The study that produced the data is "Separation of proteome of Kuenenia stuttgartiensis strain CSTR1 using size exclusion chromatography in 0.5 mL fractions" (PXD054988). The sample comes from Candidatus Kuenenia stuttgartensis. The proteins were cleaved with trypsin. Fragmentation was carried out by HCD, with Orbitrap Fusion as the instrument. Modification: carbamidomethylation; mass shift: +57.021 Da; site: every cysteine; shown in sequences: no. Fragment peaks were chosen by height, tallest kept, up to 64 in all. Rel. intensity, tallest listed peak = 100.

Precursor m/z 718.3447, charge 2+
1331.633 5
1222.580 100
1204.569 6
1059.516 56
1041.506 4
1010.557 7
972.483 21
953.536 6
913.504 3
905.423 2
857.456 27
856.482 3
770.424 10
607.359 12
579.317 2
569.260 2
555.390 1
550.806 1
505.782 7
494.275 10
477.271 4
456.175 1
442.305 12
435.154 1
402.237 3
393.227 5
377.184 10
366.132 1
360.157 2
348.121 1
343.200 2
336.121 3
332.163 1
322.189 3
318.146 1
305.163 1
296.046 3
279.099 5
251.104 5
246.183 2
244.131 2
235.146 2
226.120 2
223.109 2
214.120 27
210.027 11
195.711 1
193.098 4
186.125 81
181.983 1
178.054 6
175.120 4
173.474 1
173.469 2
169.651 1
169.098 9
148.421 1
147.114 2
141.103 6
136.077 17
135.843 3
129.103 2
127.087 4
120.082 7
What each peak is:
ion	m/z
y1	175.120
y2	322.189
y3	393.227
y4	494.275
y5	607.359
y6	770.424
y7	857.456
y8	972.483
y9	1059.516
y10	1222.580
b2	214.120
b3	377.184
y2-NH3	305.163
y9-H2O	1041.506
y10-H2O	1204.569
b3-NH3	360.157
a2	186.125
int(YS-CO)	223.109
int(YS)	251.104
int(YSD-H2O)	348.121
int(YSD)	366.132
immonium F	120.082
immonium Y	136.077
Best hit: NVYSDSYLTAFR (very high)
Modified residues: none
Chemical formula: C65H94N16O21
Theoretical neutral mass: 1434.6779 Da
Mass error: -2.2 ppm
Intensity explained: 75%
Cleavages seen: 10 of 11
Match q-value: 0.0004
Protein: 5-methyltetrahydrofolate:corrinoid/iron-sulfur protein co-methyltransferase (acsE, Q1PYX7)
Location: 249-260
Protein's organism: Kuenenia stuttgartiensis
Neutral mass: 1434.675 Da